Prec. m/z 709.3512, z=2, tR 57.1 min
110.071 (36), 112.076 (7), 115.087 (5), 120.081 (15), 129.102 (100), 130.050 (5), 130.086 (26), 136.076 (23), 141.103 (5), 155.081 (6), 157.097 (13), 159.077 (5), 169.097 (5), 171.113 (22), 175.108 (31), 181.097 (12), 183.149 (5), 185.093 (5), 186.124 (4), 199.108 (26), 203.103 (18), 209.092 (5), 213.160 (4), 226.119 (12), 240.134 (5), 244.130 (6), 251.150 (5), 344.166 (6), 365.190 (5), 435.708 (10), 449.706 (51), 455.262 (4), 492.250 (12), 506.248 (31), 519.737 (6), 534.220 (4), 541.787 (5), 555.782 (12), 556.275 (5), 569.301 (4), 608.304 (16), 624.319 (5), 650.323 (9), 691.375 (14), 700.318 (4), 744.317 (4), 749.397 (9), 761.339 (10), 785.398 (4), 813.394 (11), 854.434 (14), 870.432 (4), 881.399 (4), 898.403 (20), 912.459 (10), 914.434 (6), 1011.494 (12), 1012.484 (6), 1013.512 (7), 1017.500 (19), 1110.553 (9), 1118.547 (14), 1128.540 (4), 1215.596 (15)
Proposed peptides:
- TTPTYGDLNHLVS - near certain, 99%
Modified residues: none; Molecular formula: C62H96N16O22; Monoisotopic mass: 1416.6885 Da; Matched intensity: 26%; Cleavages seen: 6 of 12; Neutral mass: 1416.688 Da; Order taken from the database: G6-L8, H10-S13
Peak annotations: 455.262 = y4; 569.301 = y5; 854.434 = y8; 1017.500 = y9; 1118.547 = y10; 1215.596 = y11; 608.304 = y11^2; 203.103 = b2; 185.093 = b2-H2O; 175.108 = a2; 365.190 = LNH internal; 534.220 = PTYGD internal; 110.071 = imm(H); 136.076 = imm(Y)

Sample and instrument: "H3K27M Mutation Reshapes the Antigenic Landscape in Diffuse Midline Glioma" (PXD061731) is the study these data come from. The sample was taken from Homo sapiens. Experimental condition: strain: BT245; material: cells; genotype: H3K27M knockout (mutant H3F3A allele disrupted); health: diffuse midline glioma, H3K27-altered; treatment: untreated; medium: tumour stem medium; extract: HLA class I immunoprecipitation (W6/32). Digestion enzyme: none used. Tandem mass spectra were obtained on Orbitrap Exploris 480 by means of HCD fragmentation.